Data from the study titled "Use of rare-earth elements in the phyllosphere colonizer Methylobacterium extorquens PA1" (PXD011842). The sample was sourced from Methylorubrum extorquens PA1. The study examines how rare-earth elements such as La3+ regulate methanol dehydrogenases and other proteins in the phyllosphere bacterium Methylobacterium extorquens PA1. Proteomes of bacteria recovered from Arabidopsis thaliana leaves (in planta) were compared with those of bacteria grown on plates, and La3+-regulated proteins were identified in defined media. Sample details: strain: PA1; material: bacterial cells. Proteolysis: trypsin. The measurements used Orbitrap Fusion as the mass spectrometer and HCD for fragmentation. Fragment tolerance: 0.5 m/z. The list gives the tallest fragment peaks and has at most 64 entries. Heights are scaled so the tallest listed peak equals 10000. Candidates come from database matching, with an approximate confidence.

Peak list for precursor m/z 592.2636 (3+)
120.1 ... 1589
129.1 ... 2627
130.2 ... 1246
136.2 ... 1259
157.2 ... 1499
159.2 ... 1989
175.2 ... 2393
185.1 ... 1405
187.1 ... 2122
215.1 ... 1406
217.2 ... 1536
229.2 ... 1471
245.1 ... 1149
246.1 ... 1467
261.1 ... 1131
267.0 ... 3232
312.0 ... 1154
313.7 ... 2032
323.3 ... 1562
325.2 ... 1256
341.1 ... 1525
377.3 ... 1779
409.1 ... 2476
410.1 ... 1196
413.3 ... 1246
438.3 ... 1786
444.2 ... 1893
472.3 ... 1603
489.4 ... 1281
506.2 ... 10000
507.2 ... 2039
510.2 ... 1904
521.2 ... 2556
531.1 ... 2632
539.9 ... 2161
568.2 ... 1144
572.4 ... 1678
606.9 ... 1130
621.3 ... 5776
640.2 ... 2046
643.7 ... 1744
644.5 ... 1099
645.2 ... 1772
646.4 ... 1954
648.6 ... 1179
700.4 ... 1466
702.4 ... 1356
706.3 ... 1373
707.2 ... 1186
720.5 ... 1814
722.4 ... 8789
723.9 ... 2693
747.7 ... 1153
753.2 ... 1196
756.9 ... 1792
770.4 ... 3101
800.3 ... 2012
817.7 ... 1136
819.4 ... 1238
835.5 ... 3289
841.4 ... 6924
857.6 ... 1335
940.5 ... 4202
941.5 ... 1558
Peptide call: DADAHMEAVLTDEMAR
Match confidence: 0.99
Close rivals: none close
Molecular formula: C71H115N21O28S2 | Intensity explained: 44% | Bonds covered: 11 of 15 | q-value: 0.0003 | Stretches of unproven order: D1-A2, D3-H5, M6-E7
Fragment ions:
y1 175.2
y2 246.1
y3 377.3
y4 506.2
y5 621.3
y6 722.4
y7 835.5
b2 187.1
b5 510.2
b7 770.4
b8 841.4
b9 940.5
y1-18 157.2
y2-17 229.2
a2 159.2
y4+i 507.2
b9+i 941.5